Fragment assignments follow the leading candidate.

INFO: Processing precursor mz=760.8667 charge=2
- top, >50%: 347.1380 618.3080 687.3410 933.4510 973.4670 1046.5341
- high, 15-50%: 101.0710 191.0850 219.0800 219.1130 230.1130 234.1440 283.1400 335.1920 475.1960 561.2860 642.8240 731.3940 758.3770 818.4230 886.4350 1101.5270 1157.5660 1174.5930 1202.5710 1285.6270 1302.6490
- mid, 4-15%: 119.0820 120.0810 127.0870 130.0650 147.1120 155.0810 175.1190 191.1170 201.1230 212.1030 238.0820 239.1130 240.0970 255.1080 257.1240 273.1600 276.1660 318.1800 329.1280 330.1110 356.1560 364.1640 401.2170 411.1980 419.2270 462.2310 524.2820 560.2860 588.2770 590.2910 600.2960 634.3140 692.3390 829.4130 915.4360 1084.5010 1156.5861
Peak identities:
147.1120,y1
234.1440,y2
335.1920,y3
561.2860,y5
618.3080,y6
731.3940,y7
818.4230,y8
933.4510,y9
1046.5341,y10
1174.5930,y11
1302.6490,y12
687.3410,y13++
219.0800,b2
347.1380,b3
475.1960,b4
588.2770,b5
600.2960,y6-H2O
915.4360,y9-H2O
1156.5861,y11-H2O
1157.5660,y11-NH3
1285.6270,y12-NH3
642.8240,y12-H2O++
155.0810,b2-CH4SO
283.1400,b3-CH4SO
329.1280,b3-H2O
330.1110,b3-NH3
411.1980,b4-CH4SO
524.2820,b5-CH4SO
191.0850,a2
560.2860,a5
201.1230,int. SL
257.1240,int. QQ
101.0710,immonium Q
Shortlist:
#1 M[Oxidation]AQQIDSLGPETSK | 0.99
Modifications: oxidation on M1
Chemical formula: C62H105N17O25S
Intensity explained: 66%
Protein match: Polyribonucleotide nucleotidyltransferase (pnp, P9WI57)
Location: 392-405
Another precursor seems to contribute: FAVTQSGAAPGAGETR [z=2] - y1 175.1190, b2 219.1130, y2 276.1660, b3 318.1800, b4 419.2270, y4 462.2310, y6 590.2910, b6 634.3140, y8 758.3770, y9 829.4130, y10 886.4350, y11 973.4670, y12 1101.5270, y13 1202.5710

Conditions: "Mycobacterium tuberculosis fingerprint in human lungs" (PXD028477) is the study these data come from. Species listed for the study: Homo sapiens and Mycobacterium tuberculosis H37Rv. The sample: material: exhaled breath condensate; extract: total protein, trypsin digest. Digestion of the proteins employed trypsin. Measured on Q Exactive HF-X.